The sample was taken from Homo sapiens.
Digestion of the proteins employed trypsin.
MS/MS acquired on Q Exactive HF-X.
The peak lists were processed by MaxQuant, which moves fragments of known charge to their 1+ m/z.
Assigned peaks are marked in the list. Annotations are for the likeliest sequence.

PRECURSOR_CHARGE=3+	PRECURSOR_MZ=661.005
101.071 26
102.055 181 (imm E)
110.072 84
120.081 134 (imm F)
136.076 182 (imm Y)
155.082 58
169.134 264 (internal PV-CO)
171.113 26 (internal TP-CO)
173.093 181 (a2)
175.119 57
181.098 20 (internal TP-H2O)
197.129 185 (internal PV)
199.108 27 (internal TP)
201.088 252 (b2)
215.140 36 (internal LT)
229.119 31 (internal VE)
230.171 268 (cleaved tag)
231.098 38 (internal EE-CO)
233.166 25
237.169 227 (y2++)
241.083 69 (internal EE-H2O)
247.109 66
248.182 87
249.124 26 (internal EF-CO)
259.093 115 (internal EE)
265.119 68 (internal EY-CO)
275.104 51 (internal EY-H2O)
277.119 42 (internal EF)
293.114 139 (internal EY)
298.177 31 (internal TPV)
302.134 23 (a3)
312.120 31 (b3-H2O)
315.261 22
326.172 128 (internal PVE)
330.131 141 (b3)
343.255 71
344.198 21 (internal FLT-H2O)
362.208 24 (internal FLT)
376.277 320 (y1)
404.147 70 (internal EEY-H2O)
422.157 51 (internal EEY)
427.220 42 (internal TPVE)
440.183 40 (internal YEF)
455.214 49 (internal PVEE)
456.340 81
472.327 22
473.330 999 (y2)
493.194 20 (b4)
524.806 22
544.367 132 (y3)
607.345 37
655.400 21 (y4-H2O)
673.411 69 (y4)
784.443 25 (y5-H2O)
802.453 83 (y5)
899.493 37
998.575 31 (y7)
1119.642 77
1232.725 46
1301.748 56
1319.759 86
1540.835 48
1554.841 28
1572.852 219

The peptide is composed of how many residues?
It has 15 residues.

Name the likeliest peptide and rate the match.
AEEYEFLTPVEEAPK[TMT6plex] (confidence 0.99)

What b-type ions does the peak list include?
b2, b3 and b4.

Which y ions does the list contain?
y1, y2, y3, y4, y5 and y7.

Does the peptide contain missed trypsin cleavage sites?
None present.

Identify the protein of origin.
Rho GDP-dissociation inhibitor 1 (ARHGDIA, P52565), residues 153 to 167.